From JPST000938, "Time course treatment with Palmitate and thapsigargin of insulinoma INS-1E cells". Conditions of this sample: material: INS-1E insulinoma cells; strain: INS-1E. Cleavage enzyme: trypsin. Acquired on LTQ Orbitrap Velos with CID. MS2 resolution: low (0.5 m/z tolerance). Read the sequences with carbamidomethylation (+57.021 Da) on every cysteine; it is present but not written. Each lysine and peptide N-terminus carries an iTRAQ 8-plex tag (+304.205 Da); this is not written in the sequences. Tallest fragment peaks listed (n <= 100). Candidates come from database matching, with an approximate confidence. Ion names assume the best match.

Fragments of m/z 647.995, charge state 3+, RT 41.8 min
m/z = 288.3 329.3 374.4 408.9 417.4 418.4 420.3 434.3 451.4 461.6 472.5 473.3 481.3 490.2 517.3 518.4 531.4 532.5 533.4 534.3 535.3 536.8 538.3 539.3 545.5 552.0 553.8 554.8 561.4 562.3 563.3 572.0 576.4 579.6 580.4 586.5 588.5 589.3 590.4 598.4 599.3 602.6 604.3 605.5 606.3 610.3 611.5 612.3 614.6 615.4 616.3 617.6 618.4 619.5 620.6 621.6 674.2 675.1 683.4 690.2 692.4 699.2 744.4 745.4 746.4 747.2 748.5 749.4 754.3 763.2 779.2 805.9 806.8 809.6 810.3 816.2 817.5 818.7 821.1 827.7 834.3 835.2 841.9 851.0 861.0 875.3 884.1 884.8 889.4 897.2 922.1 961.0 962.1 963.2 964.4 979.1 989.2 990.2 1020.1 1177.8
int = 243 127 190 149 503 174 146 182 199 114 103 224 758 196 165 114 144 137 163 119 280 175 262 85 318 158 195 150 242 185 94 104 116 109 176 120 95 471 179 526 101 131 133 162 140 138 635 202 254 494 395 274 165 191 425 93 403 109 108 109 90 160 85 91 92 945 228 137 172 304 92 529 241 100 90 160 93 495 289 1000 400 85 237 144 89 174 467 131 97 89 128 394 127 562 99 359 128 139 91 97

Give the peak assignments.
y5 at 674.2 | y6 at 821.1 | y7 at 922.1 | y7 2+ at 461.6 | y8 at 979.1 | y8 2+ at 490.2 | y10 2+ at 598.4 | b4 at 747.2 | b5 at 834.3 | b6 at 963.2 | b8 2+ at 561.4 | b10 2+ at 699.2 | b11 2+ at 763.2 | b12 2+ at 827.7 | b13 2+ at 884.1 | b5-H2O at 816.2 | b12-H2O 2+ at 818.7 | y5 isotope at 675.1 | b5 isotope at 835.2 | b6 isotope at 964.4

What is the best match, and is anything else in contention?
ETVLSEGTM[+15.9949]EQELR
Match probability: 99%